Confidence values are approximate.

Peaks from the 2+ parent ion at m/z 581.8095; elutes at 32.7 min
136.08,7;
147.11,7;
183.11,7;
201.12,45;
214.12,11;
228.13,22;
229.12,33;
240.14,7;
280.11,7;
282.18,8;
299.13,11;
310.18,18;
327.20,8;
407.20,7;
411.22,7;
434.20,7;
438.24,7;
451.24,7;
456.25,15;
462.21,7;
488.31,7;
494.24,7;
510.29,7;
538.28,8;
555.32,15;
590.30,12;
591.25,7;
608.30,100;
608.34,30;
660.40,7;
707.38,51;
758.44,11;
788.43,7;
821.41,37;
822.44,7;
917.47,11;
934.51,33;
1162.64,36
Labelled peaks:
608.30 → y5
707.38 → y6
201.12 → a2
821.41 → y7
229.12 → b2
934.51 → y8
228.13 → internal LN
310.18 → y2
456.25 → b4
590.30 → y5-H2O
917.47 → y8-NH3
214.12 → internal NV
327.20 → internal LNV
538.28 → b5-NH3
438.24 → b4-H2O
136.08 → immonium Y
Possible peptides:
- DLLNVPSNYK - 99%
Modified residues: none
Error: +1.3 ppm
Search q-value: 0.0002
Taxon: Escherichia coli
Measured neutral mass: 1161.604 Da
Stretches of unproven order: D1-L2, P6-N8, Y9-K10

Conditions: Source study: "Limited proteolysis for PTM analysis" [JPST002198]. The protease here was trypsin. Data acquired on TripleTOF 5600.